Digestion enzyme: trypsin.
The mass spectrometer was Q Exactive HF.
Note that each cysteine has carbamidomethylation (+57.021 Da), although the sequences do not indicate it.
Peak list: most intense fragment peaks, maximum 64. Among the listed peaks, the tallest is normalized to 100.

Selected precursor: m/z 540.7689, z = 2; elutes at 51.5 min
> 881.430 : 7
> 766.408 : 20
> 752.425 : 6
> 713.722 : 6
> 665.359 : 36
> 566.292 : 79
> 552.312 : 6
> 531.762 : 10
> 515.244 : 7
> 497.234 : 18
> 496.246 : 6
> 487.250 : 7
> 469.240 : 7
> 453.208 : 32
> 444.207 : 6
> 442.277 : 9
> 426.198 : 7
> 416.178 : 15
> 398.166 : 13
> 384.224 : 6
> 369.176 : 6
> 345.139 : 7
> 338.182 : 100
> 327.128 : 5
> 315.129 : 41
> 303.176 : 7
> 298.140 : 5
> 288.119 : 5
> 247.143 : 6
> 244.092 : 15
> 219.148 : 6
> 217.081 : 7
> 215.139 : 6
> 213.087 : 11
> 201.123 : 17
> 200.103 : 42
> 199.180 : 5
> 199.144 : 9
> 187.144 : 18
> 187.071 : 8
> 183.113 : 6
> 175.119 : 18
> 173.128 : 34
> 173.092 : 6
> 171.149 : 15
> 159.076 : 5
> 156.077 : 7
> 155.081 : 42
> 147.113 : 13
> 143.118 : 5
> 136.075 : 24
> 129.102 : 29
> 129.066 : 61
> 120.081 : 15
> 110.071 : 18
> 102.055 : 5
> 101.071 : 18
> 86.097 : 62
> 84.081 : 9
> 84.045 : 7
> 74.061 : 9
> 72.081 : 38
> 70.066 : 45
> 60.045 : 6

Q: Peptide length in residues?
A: Residue count: 10.

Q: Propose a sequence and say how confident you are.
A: AGADTVIDYR
ID confidence: secure

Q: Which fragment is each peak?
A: imm(V) 72.081, imm(T) 74.061, imm(L/I) 86.097, a2 101.071, b2 129.066, imm(Y) 136.075, internal AD-28 159.076, internal TV-28 173.128, y1 175.119, internal TV-18 183.113, internal AD 187.071, b3 200.103, internal TV 201.123, internal DT 217.081, internal GAD 244.092, internal ADT 288.119, b4 315.129, y2 338.182, internal GADT 345.139, b5-18 398.166, b5 416.178, y3 453.208, a6 487.250, y9-18^2 496.246, b6-18 497.234, b6 515.244, prec-18^2 531.762, y4 566.292, y5 665.359, y6 766.408, y7 881.430

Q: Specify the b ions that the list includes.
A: b2, b3, b4, b5 and b6.

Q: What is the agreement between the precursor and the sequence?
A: The deviation from the calculated m/z of 540.7696 is -1.4 ppm.